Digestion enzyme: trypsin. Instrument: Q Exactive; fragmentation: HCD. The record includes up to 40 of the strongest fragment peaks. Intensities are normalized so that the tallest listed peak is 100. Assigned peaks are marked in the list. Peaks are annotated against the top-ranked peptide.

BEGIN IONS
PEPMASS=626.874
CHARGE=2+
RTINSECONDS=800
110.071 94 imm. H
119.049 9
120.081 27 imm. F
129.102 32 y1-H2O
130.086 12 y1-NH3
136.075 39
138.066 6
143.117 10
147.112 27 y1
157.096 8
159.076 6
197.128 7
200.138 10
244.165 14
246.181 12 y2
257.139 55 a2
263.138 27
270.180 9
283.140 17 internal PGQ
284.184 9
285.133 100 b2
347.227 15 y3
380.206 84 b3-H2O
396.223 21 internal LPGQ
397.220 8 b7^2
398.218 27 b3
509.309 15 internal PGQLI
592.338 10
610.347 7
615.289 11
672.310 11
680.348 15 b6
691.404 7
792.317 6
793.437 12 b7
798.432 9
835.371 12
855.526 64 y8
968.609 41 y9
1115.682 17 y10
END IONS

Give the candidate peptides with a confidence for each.
HFLPGQLITVK
Confidence: firm
Competing matches: none in contention

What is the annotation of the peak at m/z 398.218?
Ion b3 is the peak at m/z 398.218: the first 3 residues (HFL), charge 1+.

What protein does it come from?
Large ribosomal subunit protein uL3m (mrpl3, Q54I61, Dictyostelium discoideum), residues 165 to 175.

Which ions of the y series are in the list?
y1, y2, y3, y8, y9 and y10.